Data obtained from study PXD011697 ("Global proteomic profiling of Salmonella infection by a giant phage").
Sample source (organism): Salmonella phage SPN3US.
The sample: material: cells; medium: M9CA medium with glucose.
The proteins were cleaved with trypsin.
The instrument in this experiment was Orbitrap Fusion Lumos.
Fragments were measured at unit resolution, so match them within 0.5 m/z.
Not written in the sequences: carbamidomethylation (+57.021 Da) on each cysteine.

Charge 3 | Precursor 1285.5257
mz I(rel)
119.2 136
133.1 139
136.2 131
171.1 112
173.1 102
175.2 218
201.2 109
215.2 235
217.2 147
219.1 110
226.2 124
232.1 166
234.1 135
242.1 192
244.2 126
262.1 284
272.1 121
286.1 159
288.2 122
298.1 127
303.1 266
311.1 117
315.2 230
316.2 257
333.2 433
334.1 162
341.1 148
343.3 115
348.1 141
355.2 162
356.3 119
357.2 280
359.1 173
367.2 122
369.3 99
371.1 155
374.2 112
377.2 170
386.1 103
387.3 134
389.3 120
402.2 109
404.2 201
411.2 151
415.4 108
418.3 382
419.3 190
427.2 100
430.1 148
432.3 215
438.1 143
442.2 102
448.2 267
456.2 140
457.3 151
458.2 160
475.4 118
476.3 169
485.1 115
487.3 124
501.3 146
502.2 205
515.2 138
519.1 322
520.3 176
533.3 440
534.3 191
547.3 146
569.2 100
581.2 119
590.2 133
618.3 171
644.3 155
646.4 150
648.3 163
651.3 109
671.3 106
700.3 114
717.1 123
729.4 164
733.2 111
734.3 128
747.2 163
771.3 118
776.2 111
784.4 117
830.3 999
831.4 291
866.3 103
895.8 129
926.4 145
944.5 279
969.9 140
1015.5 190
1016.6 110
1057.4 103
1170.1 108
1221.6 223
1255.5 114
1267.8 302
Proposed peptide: VDTCAAEFATDTAYM[+15.9949]YSTYEDECEANPSIDRDK
ID confidence: 99%
Monoisotopic mass: 3853.5553 Da | Precursor mass error: -0.0 ppm | Bond coverage: 13 of 32 | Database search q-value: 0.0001
Identified fragments: 262.1 -> y2 | 418.3 -> y3 | 533.3 -> y4 | 646.4 -> y5 | 830.3 -> y7 | 944.5 -> y8 | 1015.5 -> y9 | 1170.1 -> y19²⁺ | 215.2 -> b2 | 316.2 -> b3 | 476.3 -> b4 | 547.3 -> b5 | 618.3 -> b6 | 244.2 -> y2-H2O | 458.2 -> b4-H2O | 729.4 -> b7-H2O | 288.2 -> a3 | 136.2 -> Y immonium | 534.3 -> y4+i | 831.4 -> y7+i | 1016.6 -> y9+i